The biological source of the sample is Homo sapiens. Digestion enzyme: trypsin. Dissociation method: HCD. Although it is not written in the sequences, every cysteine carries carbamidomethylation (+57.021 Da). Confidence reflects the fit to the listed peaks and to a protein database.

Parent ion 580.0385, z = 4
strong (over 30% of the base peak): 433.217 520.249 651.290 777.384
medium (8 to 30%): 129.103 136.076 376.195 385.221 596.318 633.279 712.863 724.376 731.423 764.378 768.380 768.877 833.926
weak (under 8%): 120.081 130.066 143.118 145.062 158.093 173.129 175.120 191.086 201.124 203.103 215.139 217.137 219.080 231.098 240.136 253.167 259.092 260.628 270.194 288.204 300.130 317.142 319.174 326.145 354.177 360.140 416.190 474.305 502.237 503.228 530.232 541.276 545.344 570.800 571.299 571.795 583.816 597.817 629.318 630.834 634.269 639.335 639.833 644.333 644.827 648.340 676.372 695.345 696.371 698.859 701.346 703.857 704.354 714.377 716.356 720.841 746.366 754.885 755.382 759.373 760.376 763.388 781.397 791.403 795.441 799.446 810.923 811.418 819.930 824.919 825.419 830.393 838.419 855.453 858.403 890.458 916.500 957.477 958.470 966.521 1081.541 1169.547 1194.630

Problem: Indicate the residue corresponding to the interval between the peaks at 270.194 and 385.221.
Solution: Gap of 115.027 observed, consistent with residue mass 115.027 for aspartate (D).

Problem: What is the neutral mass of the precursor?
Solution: 2316.125 Da [(m/z − 1.00728) × 4].

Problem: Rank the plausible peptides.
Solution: IRDPNQGGKDITEEIMSGGGSR (very strong)

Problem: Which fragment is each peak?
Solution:
145.062 internal-SG
158.093 y1-NH3
175.120 y1
191.086 internal-MS-CO
203.103 internal-TE-CO
215.139 internal-IT
219.080 internal-MS
231.098 internal-TE
253.167 b2-NH3
259.092 internal-EE
260.628 y6++
270.194 b2
300.130 internal-NQG
317.142 y7-H2O++
319.174 y3
326.145 y7++
354.177 b6-NH3++
360.140 internal-TEE
376.195 y4
385.221 b3
416.190 y5-NH3
433.217 y5
502.237 y6-H2O
503.228 y6-NH3
520.249 y6
541.276 b10++
596.318 b5
597.817 b11++
633.279 y7-H2O
634.269 y7-NH3
639.335 b12-H2O++
639.833 b12-NH3++
648.340 b12++
651.290 y7
703.857 b13-H2O++
704.354 b13-NH3++
712.863 b13++
724.376 b6
746.366 y8-H2O
763.388 b7-H2O
764.378 y8
768.380 b14-H2O++
768.877 y15++
777.384 b14++
781.397 b7
824.919 b15-H2O++
825.419 b15-NH3++
833.926 b15++
838.419 b8
966.521 b9
1081.541 b10
1194.630 b11

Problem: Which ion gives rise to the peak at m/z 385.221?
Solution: The peak at m/z 385.221 belongs to b3, i.e. the first 3 residues (IRD), charge 1+.

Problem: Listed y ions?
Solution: y1, y3, y4, y5, y6, y7, y8 and y15.

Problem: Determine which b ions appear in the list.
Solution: b2, b3, b5, b6, b7, b8, b9, b10, b11, b12, b13, b14 and b15.

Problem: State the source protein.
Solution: Eukaryotic translation initiation factor 4 gamma 3 (EIF4G3, O43432), residues 144 to 165.